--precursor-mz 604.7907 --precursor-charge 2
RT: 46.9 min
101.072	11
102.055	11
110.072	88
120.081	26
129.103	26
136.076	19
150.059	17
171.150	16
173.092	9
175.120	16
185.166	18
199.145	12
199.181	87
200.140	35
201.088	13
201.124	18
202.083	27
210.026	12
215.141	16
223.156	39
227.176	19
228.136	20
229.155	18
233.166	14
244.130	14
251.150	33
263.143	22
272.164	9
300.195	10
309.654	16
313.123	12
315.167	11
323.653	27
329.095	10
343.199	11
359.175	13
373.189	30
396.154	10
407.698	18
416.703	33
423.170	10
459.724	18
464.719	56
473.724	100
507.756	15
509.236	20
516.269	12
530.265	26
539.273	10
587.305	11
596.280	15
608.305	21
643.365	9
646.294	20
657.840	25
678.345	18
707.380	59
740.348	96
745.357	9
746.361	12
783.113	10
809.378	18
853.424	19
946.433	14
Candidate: HLEEHVSNLM - confident, 99%
PTMs: none
Backbone bonds with an ion: 7 of 9
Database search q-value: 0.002
Assignments:
mz,ion
102.055,imm E
110.072,imm H
150.059,y1
223.156,a2
251.150,b2
263.143,y2
315.167,int SNL
323.653,b5^2+
359.175,y3-H2O
373.189,b6^2+
396.154,int EEH
407.698,b7-H2O^2+
416.703,b7^2+
464.719,b8-H2O^2+
473.724,b8^2+
509.236,b4
530.265,b9^2+
596.280,p-NH3^2+
646.294,b5
745.357,b6
946.433,b8

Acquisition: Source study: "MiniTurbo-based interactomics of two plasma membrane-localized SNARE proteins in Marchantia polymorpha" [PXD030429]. The sample under study is from Marchantia polymorpha. Enzyme: trypsin. How were the spectra acquired? On Q Exactive, using HCD.